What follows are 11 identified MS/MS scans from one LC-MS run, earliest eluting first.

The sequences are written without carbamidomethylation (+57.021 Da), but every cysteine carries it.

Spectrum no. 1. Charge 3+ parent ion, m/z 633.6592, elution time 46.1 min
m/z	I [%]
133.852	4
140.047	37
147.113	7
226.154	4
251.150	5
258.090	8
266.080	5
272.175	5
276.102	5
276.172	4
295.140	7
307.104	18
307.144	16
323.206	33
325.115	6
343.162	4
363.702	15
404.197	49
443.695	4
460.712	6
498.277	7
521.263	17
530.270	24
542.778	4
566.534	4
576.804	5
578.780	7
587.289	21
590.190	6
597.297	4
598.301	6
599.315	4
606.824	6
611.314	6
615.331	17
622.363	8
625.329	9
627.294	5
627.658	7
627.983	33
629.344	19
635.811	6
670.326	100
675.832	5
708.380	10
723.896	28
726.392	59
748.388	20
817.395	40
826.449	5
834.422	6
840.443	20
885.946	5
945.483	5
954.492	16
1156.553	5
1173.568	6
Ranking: {"RGNVAGDFKNNPPKPCK": "near certain, 99%"}
Modifications: only the fixed ones
Theoretical neutral mass: 1897.9581 Da
Bonds covered: 10 of 16
Identified fragments: y1 = 147.113; y2 = 307.144; y3 = 404.197; y5 = 629.344; y6 = 726.392; y6²⁺ = 363.702; y7 = 840.443; y8 = 954.492; y10²⁺ = 615.331; b5 = 498.277; b7 = 670.326; b8 = 817.395; b9 = 945.483; b10²⁺ = 530.270; b11 = 1173.568; b11²⁺ = 587.289; b12²⁺ = 635.811; b14²⁺ = 748.388; y10-NH3²⁺ = 606.824; y15-H2O²⁺ = 834.422; b10-H2O²⁺ = 521.263; b11-NH3 = 1156.553; b11-NH3²⁺ = 578.780; b12-NH3²⁺ = 627.294; b13-NH3²⁺ = 675.832; parent-H2O³⁺ = 627.658; parent-NH3³⁺ = 627.983; PK internal = 226.154; PC internal = 258.090; FK internal = 276.172; PPK internal = 323.206; VAGD internal = 343.162

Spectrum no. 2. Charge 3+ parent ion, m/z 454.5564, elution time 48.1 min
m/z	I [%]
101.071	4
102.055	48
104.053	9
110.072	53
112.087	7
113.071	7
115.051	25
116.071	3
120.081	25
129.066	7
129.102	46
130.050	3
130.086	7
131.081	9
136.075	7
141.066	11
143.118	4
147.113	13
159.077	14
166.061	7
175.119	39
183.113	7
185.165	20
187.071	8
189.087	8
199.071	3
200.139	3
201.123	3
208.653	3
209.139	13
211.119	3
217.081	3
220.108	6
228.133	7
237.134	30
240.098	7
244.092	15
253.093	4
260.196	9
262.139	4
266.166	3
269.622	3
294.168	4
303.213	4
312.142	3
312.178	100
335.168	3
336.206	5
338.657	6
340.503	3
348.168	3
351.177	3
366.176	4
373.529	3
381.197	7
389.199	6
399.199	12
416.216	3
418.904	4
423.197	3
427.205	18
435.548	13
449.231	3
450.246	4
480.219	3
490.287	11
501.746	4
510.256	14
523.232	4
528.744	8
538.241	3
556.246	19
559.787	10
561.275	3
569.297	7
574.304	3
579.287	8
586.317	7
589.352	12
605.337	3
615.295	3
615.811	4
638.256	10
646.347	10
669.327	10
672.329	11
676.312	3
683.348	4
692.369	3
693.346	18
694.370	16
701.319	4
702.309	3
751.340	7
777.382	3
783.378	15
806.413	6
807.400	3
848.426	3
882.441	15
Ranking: {"GGEVHVNLEDHR": "near certain, 99%"}
Modifications: none
Theoretical neutral mass: 1360.6484 Da
Bonds covered: 11 of 11
Protein match: NSFL1 cofactor p47 (NEMVEDRAFT_v1g113586, A7SCW2)
Identified fragments: y1 = 175.119; y2 = 312.178; y3 = 427.205; y4 = 556.246; y5 = 669.327; y5²⁺ = 335.168; y6 = 783.378; y7 = 882.441; y8²⁺ = 510.256; y9²⁺ = 559.787; y9³⁺ = 373.529; y11³⁺ = 435.548; b2 = 115.051; b3 = 244.092; b5 = 480.219; b6 = 579.287; b8 = 806.413; y2-H2O = 294.168; y4-H2O = 538.241; y4-H2O²⁺ = 269.622; b6-H2O = 561.275; b7-NH3²⁺ = 338.657; EVH-H2O internal = 348.168; HVN internal = 351.177; EVH internal = 366.176; GEVH internal = 423.197; VHVN internal = 450.246; E immonium = 102.055; H immonium = 110.072; R-NH3 immonium = 112.087

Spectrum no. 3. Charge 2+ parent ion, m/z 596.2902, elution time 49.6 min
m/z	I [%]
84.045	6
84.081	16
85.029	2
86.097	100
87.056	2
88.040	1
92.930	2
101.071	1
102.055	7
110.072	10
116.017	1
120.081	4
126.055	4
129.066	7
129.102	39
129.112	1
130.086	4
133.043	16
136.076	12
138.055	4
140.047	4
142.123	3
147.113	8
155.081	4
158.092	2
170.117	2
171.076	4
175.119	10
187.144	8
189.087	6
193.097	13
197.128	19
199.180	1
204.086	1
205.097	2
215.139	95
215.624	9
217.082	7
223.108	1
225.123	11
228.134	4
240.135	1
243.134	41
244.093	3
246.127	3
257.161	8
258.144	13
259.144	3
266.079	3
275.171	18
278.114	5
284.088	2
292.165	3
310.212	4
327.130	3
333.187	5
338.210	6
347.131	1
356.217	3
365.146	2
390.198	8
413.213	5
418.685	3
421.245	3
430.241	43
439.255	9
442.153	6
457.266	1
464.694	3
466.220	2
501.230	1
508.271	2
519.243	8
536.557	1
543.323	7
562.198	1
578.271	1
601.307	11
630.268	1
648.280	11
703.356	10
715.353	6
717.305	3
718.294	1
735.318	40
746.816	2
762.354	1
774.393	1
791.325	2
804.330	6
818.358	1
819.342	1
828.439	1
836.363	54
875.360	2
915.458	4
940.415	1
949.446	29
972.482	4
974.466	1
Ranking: {"EIITSEEDQK": "near certain, 99%"}
Modifications: none
Theoretical neutral mass: 1190.5667 Da
Bonds covered: 8 of 9
Protein match: E2 ubiquitin-conjugating enzyme (NEMVEDRAFT_v1g235155, A7S9Q6)
Identified fragments: y1 = 147.113; y2 = 275.171; y3 = 390.198; y4 = 519.243; y5 = 648.280; y6 = 735.318; y7 = 836.363; y7²⁺ = 418.685; y8 = 949.446; b2 = 243.134; b3 = 356.217; b4 = 457.266; y1-H2O = 129.102; y1-NH3 = 130.086; y2-H2O = 257.161; y2-NH3 = 258.144; y4-H2O = 501.230; y5-H2O = 630.268; y6-H2O = 717.305; y6-NH3 = 718.294; y7-H2O = 818.358; y7-NH3 = 819.342; y8-H2O²⁺ = 466.220; b2-H2O = 225.123; b3-H2O = 338.210; b4-H2O = 439.255; a1 = 102.055; a2 = 215.139; TS-H2O internal = 171.076; TS internal = 189.087; SE internal = 217.082; DQ internal = 244.093; E-H2O immonium = 84.045; K-NH3 immonium = 84.081; L/I immonium = 86.097; D immonium = 88.040; Q immonium = 101.071

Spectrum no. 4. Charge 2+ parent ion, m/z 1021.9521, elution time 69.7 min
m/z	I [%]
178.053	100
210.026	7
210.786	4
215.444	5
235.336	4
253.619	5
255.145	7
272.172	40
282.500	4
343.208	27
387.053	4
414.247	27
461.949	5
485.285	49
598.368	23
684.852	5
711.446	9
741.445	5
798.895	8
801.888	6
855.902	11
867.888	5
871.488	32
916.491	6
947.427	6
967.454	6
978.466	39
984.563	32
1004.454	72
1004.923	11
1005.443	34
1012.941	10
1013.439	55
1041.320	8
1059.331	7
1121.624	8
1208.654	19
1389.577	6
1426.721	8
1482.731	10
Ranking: {"CGDNNGGCSHLCLLAAAPR": "near certain, 99%"}
Modifications: only the fixed ones
Theoretical neutral mass: 2041.8880 Da
Bonds covered: 14 of 18
Protein match: EGF-like domain-containing protein (NEMVEDRAFT_v1g60176, A7RXU8)
Identified fragments: y2 = 272.172; y3 = 343.208; y4 = 414.247; y5 = 485.285; y6 = 598.368; y7 = 711.446; y8 = 871.488; y9 = 984.563; y10 = 1121.624; y11 = 1208.654; y12²⁺ = 684.852; y14 = 1482.731; y15²⁺ = 798.895; y16²⁺ = 855.902; b10 = 1059.331; y2-NH3 = 255.145; b10-H2O = 1041.320; parent-H2O²⁺ = 1012.941; parent-NH3²⁺ = 1013.439

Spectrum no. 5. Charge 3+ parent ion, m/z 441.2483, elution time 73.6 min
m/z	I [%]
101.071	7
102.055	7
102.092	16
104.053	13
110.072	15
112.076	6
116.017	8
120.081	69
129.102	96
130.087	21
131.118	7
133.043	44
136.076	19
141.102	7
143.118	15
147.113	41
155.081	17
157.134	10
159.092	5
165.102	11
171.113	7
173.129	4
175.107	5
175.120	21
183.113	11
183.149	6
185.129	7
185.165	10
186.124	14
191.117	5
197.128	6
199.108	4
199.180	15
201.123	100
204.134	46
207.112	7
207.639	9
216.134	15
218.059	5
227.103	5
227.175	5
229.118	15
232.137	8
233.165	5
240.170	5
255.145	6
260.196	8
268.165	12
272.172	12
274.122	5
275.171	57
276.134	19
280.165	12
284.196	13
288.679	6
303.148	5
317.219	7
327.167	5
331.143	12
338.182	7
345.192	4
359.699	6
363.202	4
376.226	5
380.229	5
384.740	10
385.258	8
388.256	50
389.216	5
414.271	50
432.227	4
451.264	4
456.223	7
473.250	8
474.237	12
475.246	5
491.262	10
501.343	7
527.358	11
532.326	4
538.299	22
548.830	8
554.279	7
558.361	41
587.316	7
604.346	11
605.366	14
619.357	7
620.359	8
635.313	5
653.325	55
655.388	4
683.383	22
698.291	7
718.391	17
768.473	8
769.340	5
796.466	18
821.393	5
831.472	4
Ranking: {"SKFQLCGIIAGK": "near certain, 99%"}
Modifications: only the fixed ones
Theoretical neutral mass: 1320.7224 Da
Bonds covered: 10 of 11
Protein match: TOG domain-containing protein (NEMVEDRAFT_v1g183698, A7RZB8)
Identified fragments: y1 = 147.113; y2 = 204.134; y3 = 275.171; y4 = 388.256; y5 = 501.343; y6 = 558.361; y7 = 718.391; y7²⁺ = 359.699; y8 = 831.472; b2 = 216.134; b3 = 363.202; b4 = 491.262; b5 = 604.346; b7 = 821.393; y1-H2O = 129.102; y1-NH3 = 130.087; y2-H2O = 186.124; b2-NH3 = 199.108; b3-H2O = 345.192; b4-H2O = 473.250; b4-NH3 = 474.237; b5-NH3 = 587.316; GII internal = 284.196; LCG internal = 331.143; FQL internal = 389.216; Q immonium = 101.071; F immonium = 120.081; C(cam) immonium = 133.043

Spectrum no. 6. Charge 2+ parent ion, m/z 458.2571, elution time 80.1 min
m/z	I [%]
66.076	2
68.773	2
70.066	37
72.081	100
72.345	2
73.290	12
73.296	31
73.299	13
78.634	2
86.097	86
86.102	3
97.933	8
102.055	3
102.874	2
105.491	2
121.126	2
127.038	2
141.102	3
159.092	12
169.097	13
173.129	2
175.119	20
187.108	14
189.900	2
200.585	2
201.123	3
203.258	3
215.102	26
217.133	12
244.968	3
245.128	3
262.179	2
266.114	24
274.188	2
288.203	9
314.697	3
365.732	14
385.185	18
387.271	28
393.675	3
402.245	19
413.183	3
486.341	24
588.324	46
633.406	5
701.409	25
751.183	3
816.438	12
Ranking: {"VDIWQVR": "near certain, 99%"}
Modifications: none
Theoretical neutral mass: 914.4974 Da
Bonds covered: 6 of 6
Protein match: Metalloendopeptidase (NEMVEDRAFT_v1g7293, A7T4M8)
Identified fragments: y1 = 175.119; y2 = 274.188; y3 = 402.245; y4 = 588.324; y5 = 701.409; y6 = 816.438; b2 = 215.102; a2 = 187.108; V immonium = 72.081; L/I immonium = 86.097; W immonium = 159.092

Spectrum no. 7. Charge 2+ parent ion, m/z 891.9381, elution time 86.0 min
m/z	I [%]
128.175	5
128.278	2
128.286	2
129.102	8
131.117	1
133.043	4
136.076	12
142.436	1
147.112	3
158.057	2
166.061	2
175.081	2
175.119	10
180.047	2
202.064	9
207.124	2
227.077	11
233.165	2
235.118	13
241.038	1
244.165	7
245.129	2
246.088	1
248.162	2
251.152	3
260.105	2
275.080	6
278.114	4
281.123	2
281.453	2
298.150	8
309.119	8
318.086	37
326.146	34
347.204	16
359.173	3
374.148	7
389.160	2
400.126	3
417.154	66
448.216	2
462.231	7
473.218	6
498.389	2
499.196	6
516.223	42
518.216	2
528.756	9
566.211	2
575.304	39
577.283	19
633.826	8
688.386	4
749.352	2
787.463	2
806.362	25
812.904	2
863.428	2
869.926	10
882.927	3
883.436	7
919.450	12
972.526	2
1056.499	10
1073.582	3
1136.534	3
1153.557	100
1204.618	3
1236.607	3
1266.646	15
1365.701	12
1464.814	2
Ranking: {"VAYNMMTGQVIPETTK": "very likely, 90%"}
Modifications: none
Theoretical neutral mass: 1781.8692 Da
Bonds covered: 9 of 15
Protein match: DOMON domain-containing protein (NEMVEDRAFT_v1g233332, A7SL35)
Identified fragments: y1 = 147.112; y2 = 248.162; y5 = 575.304; y6 = 688.386; y7 = 787.463; y9 = 972.526; y10 = 1073.582; y11 = 1204.618; b4 = 448.216; y1-H2O = 129.102; parent-H2O²⁺ = 882.927; parent-NH3²⁺ = 883.436; Y immonium = 136.076

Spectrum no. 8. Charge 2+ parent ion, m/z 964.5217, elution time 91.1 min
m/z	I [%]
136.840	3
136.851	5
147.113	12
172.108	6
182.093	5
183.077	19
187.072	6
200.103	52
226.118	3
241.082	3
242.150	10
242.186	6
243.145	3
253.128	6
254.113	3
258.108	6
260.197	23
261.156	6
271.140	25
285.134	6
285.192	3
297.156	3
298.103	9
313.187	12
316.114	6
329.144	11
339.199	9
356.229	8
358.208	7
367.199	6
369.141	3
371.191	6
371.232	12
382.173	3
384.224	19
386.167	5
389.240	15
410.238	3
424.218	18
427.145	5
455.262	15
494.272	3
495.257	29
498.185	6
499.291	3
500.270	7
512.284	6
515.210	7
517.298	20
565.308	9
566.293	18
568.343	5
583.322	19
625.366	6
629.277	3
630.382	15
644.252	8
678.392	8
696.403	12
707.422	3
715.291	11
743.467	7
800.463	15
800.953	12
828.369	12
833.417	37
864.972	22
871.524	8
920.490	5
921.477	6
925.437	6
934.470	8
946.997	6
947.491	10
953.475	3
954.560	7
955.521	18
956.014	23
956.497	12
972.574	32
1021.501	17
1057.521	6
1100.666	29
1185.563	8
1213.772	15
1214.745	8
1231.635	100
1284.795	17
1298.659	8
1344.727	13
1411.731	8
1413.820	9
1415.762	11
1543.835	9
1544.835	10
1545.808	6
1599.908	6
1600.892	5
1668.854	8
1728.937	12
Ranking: {"AQEGEEALKTQLLQELK": "near certain, 99%"}
Modifications: none
Theoretical neutral mass: 1927.0262 Da
Bonds covered: 15 of 16
Protein match: CLIC N-terminal domain-containing protein (NEMVEDRAFT_v1g242968, A7S5C0)
Identified fragments: y1 = 147.113; y2 = 260.197; y3 = 389.240; y4 = 517.298; y5 = 630.382; y6 = 743.467; y7 = 871.524; y8 = 972.574; y9 = 1100.666; y11 = 1284.795; y12 = 1413.820; y12²⁺ = 707.422; y14 = 1599.908; y15 = 1728.937; y15²⁺ = 864.972; b2 = 200.103; b3 = 329.144; b4 = 386.167; b5 = 515.210; b6 = 644.252; b7 = 715.291; b8 = 828.369; b10 = 1057.521; b11 = 1185.563; b12 = 1298.659; b13 = 1411.731; b15 = 1668.854; y2-H2O = 242.186; y3-H2O = 371.232; y4-H2O = 499.291; y4-NH3 = 500.270; y8-H2O = 954.560; y16-NH3²⁺ = 920.490; b2-H2O = 182.093; b2-NH3 = 183.077; b4-NH3 = 369.141; b5-NH3 = 498.185; a2 = 172.108; parent-H2O²⁺ = 955.521; parent-NH3²⁺ = 956.014; EG internal = 187.072; QL internal = 242.150; QE internal = 258.108; EGE-H2O internal = 298.103; EGE internal = 316.114; KTQ internal = 358.208; LQE internal = 371.191

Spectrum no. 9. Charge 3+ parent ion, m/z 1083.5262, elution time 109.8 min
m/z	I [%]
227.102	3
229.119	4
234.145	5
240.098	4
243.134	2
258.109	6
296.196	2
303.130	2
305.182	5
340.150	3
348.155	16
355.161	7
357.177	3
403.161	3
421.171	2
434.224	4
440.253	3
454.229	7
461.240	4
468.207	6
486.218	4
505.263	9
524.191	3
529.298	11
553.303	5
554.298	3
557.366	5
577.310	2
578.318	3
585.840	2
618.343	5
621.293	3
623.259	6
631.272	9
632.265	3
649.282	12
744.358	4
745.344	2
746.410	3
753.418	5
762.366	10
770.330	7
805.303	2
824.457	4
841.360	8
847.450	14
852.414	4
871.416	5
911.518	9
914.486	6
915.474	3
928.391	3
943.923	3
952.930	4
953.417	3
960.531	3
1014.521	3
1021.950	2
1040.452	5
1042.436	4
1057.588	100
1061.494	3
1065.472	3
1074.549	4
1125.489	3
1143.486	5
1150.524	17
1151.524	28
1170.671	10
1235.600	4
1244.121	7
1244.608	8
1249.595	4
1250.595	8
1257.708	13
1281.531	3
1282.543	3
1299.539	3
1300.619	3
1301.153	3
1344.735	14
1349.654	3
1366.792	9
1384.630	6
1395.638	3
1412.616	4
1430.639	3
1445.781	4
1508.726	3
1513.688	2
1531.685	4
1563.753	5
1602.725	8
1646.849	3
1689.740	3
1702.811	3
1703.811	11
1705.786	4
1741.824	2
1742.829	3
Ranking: {"EVEQYIPEHCVFASNTSSLPITQIAEASK": "near certain, 99%"}
Modifications: only the fixed ones
Theoretical neutral mass: 3247.5707 Da
Bonds covered: 21 of 28
Protein match: Enoyl-CoA hydratase (NEMVEDRAFT_v1g195800, A7T5A3)
Identified fragments: y2 = 234.145; y3 = 305.182; y4 = 434.224; y5 = 505.263; y6 = 618.343; y7 = 746.410; y8 = 847.450; y9 = 960.531; y10 = 1057.588; y10²⁺ = 529.298; y11 = 1170.671; y11²⁺ = 585.840; y12 = 1257.708; y13 = 1344.735; y14 = 1445.781; y16 = 1646.849; y23²⁺ = 1244.121; b2 = 229.119; b4 = 486.218; b5 = 649.282; b6 = 762.366; b11 = 1384.630; b12 = 1531.685; b13 = 1602.725; b14 = 1689.740; b16²⁺ = 952.930; y23-NH3²⁺ = 1235.600; b3-H2O = 340.150; b4-H2O = 468.207; b5-H2O = 631.272; b6-H2O = 744.358; b6-NH3 = 745.344; b12-H2O = 1513.688; b16-H2O²⁺ = 943.923; PE internal = 227.102; EQ-H2O internal = 240.098; EQ internal = 258.109; SNT internal = 303.130; VEQ internal = 357.177; EQY-H2O internal = 403.161; EQY internal = 421.171; PITQ internal = 440.253; PEHC internal = 524.191; PEHCV internal = 623.259; PEHCVF internal = 770.330

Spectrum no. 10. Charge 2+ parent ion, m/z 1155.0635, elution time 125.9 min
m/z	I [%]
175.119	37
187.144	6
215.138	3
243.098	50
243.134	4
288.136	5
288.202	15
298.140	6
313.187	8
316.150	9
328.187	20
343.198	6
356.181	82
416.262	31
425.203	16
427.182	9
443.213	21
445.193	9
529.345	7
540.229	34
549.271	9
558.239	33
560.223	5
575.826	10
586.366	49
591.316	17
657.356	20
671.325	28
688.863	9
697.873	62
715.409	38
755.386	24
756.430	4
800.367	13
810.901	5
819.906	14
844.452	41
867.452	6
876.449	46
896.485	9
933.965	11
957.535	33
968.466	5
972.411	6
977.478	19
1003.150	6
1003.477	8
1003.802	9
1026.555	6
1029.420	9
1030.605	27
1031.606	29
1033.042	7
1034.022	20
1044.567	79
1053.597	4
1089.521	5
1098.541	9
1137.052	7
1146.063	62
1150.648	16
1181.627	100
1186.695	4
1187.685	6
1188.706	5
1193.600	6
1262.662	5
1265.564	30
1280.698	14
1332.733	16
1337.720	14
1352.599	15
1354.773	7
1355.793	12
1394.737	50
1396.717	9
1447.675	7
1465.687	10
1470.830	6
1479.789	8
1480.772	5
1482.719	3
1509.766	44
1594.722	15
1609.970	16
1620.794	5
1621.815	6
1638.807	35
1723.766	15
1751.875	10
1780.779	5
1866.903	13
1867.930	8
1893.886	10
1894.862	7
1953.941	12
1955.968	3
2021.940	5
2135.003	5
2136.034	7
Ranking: {"SELSDLEDGGVYSLEEGIQIR": "very likely, 85%", "other": "long shot, 15%"}
Modifications: none
Theoretical neutral mass: 2308.1071 Da
Bonds covered: 9 of 20
Protein match: trans-L-3-hydroxyproline dehydratase (NEMVEDRAFT_v1g231235, A7SZV9)
Identified fragments: y1 = 175.119; y2 = 288.202; y3 = 416.262; y4 = 529.345; y5 = 586.366; y6 = 715.409; y7 = 844.452; y8 = 957.535; y9 = 1044.567; b12 = 1265.564; b13 = 1352.599; b14 = 1465.687; b15 = 1594.722; b16 = 1723.766; b17 = 1780.779; b18 = 1893.886; b19 = 2021.940; b20 = 2135.003; y9-H2O = 1026.555; b14-H2O = 1447.675; parent-H2O²⁺ = 1146.063; LSD-H2O internal = 298.140; LSD internal = 316.150; ELSD internal = 445.193

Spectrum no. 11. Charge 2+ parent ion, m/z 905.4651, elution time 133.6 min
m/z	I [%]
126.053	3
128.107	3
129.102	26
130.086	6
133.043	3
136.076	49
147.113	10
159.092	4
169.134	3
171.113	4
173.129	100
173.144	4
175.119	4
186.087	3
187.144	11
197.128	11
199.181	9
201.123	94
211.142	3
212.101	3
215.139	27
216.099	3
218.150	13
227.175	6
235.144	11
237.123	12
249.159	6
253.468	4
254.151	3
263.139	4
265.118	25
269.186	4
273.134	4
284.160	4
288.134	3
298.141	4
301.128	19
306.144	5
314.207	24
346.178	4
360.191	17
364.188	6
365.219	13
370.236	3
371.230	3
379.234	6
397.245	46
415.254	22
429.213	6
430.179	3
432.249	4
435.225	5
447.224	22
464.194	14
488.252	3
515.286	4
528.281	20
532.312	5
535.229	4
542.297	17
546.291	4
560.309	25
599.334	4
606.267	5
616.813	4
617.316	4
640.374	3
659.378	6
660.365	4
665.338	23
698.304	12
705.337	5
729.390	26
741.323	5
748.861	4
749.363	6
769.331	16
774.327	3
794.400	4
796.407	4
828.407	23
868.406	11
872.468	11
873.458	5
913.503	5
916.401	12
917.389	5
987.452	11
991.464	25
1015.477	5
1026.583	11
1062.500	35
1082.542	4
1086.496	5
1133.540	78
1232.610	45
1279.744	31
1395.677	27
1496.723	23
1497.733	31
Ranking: {"SILTYVAAYYHYFAK": "near certain, 99%"}
Modifications: none
Theoretical neutral mass: 1808.9138 Da
Bonds covered: 13 of 14
Protein match: Spectrin beta chain (NEMVEDRAFT_v1g165235, A7S1C0)
Identified fragments: y1 = 147.113; y2 = 218.150; y3 = 365.219; y4 = 528.281; y5 = 665.338; y6 = 828.407; y7 = 991.464; y8 = 1062.500; y9 = 1133.540; y10 = 1232.610; y10²⁺ = 616.813; y11 = 1395.677; y12 = 1496.723; y12²⁺ = 748.861; b2 = 201.123; b3 = 314.207; b4 = 415.254; y1-H2O = 129.102; y1-NH3 = 130.086; y13-H2O²⁺ = 796.407; b4-H2O = 397.245; b5-H2O = 560.309; b6-H2O = 659.378; a2 = 173.129; VA internal = 171.113; LT-CO internal = 187.144; LT-H2O internal = 197.128; IL-CO internal = 199.181; LT internal = 215.139; IL internal = 227.175; YV-CO internal = 235.144; TY-CO internal = 237.123; YV internal = 263.139; TY internal = 265.118; YH-CO internal = 273.134; YH internal = 301.128; AAY internal = 306.144; TYV-H2O internal = 346.178; TYV internal = 364.188; TYVA internal = 435.225; YYH internal = 464.194; AYYH internal = 535.229; Y immonium = 136.076; y10²⁺ iso1 = 617.316; y12²⁺ iso1 = 749.363; y12 iso1 = 1497.733

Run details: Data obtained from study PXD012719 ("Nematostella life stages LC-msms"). Sample from Nematostella vectensis. The proteins underwent trypsin digestion. Fragmentation by HCD; spectra measured on Q Exactive.